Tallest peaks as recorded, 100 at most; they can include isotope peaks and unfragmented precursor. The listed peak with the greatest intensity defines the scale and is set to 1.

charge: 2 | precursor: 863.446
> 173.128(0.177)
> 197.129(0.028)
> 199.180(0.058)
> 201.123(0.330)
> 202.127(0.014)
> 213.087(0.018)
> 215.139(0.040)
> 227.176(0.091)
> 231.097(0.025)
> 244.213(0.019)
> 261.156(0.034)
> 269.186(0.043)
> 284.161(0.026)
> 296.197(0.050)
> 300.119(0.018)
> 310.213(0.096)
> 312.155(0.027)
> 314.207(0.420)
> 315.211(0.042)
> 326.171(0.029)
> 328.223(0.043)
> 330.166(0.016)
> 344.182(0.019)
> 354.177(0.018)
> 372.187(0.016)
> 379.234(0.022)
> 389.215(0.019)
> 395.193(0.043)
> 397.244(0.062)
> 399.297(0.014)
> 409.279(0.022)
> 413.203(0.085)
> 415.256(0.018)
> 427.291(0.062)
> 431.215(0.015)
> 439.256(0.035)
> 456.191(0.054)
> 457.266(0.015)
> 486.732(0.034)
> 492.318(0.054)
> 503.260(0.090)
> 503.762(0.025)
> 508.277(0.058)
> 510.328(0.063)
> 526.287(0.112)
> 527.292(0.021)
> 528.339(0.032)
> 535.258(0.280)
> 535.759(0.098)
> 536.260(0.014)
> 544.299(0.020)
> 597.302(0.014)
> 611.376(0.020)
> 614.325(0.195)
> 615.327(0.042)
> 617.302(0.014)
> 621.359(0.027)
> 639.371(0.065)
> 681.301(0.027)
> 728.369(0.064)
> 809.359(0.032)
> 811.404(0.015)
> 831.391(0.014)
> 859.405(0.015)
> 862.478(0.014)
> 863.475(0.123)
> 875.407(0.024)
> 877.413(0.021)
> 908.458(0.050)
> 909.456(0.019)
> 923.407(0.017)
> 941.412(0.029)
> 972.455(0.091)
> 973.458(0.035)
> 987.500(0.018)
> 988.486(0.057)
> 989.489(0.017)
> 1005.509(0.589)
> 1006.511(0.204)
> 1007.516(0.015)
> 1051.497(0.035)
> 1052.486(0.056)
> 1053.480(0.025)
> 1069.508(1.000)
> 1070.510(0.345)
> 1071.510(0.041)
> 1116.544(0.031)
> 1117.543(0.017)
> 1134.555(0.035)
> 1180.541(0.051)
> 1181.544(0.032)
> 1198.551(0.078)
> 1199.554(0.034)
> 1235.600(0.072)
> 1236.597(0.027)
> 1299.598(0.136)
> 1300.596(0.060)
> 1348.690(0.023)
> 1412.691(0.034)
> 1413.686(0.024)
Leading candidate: SILLTEPPM[Oxidation]NPQQNK (99%)
Modified residues: oxidation on M9
Backbone bonds with an ion: 11 of 14
Order taken from the database: S1-I2, P11-Q12, N14-K15
Fragment assignments: 261.156 y2 | 389.215 y3 | 614.325 y5 | 728.369 y6 | 875.407 y7 | 972.455 y8 | 486.732 y8 2+ | 1069.508 y9 | 535.258 y9 2+ | 1198.551 y10 | 1299.598 y11 | 1412.691 y12 | 201.123 b2 | 314.207 b3 | 427.291 b4 | 528.339 b5 | 372.187 y3-NH3 | 597.302 y5-NH3 | 811.404 y7-CH4SO | 908.458 y8-CH4SO | 1005.509 y9-CH4SO | 1052.486 y9-NH3 | 503.260 y9-CH4SO 2+ | 1134.555 y10-CH4SO | 1180.541 y10-H2O | 1235.600 y11-CH4SO | 1348.690 y12-CH4SO | 296.197 b3-H2O | 409.279 b4-H2O | 510.328 b5-H2O | 639.371 b6-H2O | 173.128 a2 | 399.297 a4 | 197.129 internal LT-H2O | 199.180 internal IL-CO | 213.087 internal TE-H2O | 215.139 internal LT | 227.176 internal IL | 231.097 internal TE | 310.213 internal LLT-H2O | 326.171 internal LTE-H2O | 328.223 internal LLT | 344.182 internal LTE | 354.177 internal PQQ | 456.191 internal PPM[Oxidation]N | 457.266 internal LLTE | 681.301 internal PPM[Oxidation]NPQ | 202.127 b2 iso1 | 315.211 b3 iso1 | 503.762 y9-CH4SO 2+ iso1 | 535.759 y9 2+ iso1 | 536.260 y9 2+ iso2 | 615.327 y5 iso1 | 909.456 y8-CH4SO iso1 | 973.458 y8 iso1 | 1006.511 y9-CH4SO iso1 | 1007.516 y9-CH4SO iso2 | 1053.480 y9-NH3 iso1 | 1070.510 y9 iso1 | 1071.510 y9 iso2 | 1181.544 y10-H2O iso1 | 1199.554 y10 iso1 | 1236.597 y11-CH4SO iso1 | 1300.596 y11 iso1 | 1413.686 y12 iso1

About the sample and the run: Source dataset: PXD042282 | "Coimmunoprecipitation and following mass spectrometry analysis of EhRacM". Source organism: Entamoeba histolytica HM-1:IMSS. Sample details: strain: HM-1:IMSS; material: trophozoites; genotype: HA-EhRacM overexpression; treatment: DSP crosslinking; medium: BIS medium; extract: anti-HA co-immunoprecipitation eluate. Cleavage enzyme: trypsin. The data come from Orbitrap Fusion Lumos.